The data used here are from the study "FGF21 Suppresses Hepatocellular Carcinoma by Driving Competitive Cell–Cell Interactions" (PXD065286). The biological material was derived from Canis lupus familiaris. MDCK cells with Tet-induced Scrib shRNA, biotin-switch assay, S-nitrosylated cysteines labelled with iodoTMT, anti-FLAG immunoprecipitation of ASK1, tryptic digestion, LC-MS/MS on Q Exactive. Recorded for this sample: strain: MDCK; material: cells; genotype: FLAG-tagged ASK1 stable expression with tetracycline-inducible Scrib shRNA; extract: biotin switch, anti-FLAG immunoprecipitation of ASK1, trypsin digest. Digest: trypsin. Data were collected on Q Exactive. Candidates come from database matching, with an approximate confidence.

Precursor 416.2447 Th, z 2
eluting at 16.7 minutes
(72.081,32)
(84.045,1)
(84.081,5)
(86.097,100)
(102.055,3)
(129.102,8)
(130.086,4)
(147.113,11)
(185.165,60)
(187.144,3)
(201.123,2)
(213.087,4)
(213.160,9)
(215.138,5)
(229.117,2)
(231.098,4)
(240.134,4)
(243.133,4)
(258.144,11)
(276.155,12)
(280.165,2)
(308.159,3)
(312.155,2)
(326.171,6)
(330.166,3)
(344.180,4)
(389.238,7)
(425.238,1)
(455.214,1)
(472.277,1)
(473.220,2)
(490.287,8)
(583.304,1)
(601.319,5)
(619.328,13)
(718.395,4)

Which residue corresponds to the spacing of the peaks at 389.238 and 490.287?
The spacing of 101.049 matches threonine (T), whose residue mass is 101.048.

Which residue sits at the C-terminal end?
K, that is, lysine.

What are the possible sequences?
LVETLEK (99%)

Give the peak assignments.
- 72.081: imm. V
- 84.045: imm. E-18
- 84.081: imm. K-17
- 86.097: imm. L/I
- 102.055: imm. E
- 129.102: y1-18
- 130.086: y1-17
- 147.113: y1
- 185.165: a2
- 187.144: internal TL-28
- 201.123: internal VE-28
- 213.087: internal ET-18
- 213.160: b2
- 215.138: internal TL
- 229.117: internal VE
- 231.098: internal ET
- 243.133: internal LE
- 258.144: y2-18
- 276.155: y2
- 312.155: internal VET-18
- 326.171: internal ETL-18
- 330.166: internal VET
- 344.180: internal ETL
- 389.238: y3
- 425.238: b4-18
- 472.277: y4-18
- 473.220: internal ETLE
- 490.287: y4
- 601.319: y5-18
- 619.328: y5
- 718.395: y6

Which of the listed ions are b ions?
b2.

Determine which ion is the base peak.
m/z 86.097, ion imm. L/I, the immonium ion of leucine or isoleucine.

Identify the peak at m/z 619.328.
mz=619.328; ion=y5; description=the last 5 residues (ETLEK), charge 1+